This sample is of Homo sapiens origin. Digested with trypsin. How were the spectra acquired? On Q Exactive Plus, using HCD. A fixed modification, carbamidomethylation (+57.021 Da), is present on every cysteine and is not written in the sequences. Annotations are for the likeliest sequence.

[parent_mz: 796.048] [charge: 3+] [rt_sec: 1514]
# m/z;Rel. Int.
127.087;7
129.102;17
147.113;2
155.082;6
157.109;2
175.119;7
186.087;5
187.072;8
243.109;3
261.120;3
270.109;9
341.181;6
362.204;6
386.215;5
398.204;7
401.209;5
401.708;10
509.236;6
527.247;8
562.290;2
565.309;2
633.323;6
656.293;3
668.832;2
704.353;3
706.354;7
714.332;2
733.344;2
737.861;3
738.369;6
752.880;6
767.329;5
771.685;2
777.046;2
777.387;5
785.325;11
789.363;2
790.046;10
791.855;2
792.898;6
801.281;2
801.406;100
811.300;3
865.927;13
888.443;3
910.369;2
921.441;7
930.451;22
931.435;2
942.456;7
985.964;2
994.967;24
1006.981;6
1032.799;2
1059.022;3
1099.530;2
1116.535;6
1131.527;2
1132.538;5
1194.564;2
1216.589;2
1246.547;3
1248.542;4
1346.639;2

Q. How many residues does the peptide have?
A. Residue count: 23.

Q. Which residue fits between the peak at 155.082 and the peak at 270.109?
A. The match is aspartate (D): gap 115.027, residue mass 115.027.

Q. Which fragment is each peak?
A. 127.087 is a2; 155.082 is b2; 157.109 is y1-18; 175.119 is y1; 186.087 is int. GQ; 243.109 is int. GQG; 270.109 is b3; 341.181 is int. PDK; 386.215 is y4; 398.204 is b4; 509.236 is b5-18; 527.247 is b5; 633.323 is y12(2+); 656.293 is b6; 668.832 is y13(2+); 704.353 is y14(2+); 752.880 is y15(2+); 767.329 is b7-18; 777.046 is y22(3+); 777.387 is y22(3+) iso1; 785.325 is b7; 790.046 is precursor-18(3+); 792.898 is y16-17(2+); 801.406 is y16(2+); 865.927 is y17(2+); 921.441 is y18-18(2+); 930.451 is y18(2+); 985.964 is y19-18(2+); 994.967 is y19(2+); 1059.022 is y20(2+); 1116.535 is y21(2+)

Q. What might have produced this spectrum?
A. GPDKEEEPPAAASHGQGWRPGGR (prob. 99%)